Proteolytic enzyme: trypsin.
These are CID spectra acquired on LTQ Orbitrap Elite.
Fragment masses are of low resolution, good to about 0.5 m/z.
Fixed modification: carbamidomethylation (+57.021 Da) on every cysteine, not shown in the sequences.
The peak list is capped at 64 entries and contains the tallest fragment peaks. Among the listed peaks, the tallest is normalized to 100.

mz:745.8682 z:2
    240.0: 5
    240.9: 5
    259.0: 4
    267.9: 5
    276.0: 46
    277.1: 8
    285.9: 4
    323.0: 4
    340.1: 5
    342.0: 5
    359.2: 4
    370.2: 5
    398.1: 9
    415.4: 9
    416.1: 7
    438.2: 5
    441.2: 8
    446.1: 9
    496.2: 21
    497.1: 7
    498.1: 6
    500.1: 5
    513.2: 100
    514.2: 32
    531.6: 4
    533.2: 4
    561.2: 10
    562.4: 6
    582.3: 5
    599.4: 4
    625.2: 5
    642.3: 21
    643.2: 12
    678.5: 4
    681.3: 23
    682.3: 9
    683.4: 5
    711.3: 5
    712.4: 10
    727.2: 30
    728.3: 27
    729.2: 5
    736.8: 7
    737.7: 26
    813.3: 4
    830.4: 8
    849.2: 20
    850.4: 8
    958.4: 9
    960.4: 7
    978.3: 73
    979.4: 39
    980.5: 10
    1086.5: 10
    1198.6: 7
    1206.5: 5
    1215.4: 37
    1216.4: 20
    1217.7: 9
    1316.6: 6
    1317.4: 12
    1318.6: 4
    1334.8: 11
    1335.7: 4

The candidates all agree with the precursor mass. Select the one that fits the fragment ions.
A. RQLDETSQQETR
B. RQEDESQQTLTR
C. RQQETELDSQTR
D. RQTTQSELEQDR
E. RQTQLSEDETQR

RQLDETSQQETR, labeled A. Match counts for b and y ions: 15 for A, 5 for B, 6 for C, 5 for D and 6 for E.

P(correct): 98%
Assignments:
- b4+, 513.2
- y8+, 978.3
- y2+, 276.0
- y8+ iso1, 979.4
- b10+, 1215.4
- b4+ iso1, 514.2
- b5+, 642.3
- b4-NH3+, 496.2
- b10+ iso1, 1216.4
- y7+, 849.2
- b5+ iso1, 643.2
- b9+, 1086.5
- b8+, 958.4
- b3+, 398.1
- b7+, 830.4
- b4-NH3+ iso1, 497.1
- p-H2O++, 736.8
- y8-H2O+, 960.4
- b2-NH3+, 267.9
- a3+, 370.2
- y10+, 1206.5
- b5-NH3+, 625.2
- y2-NH3+, 259.0
- y4+, 533.2
- b7-NH3+, 813.3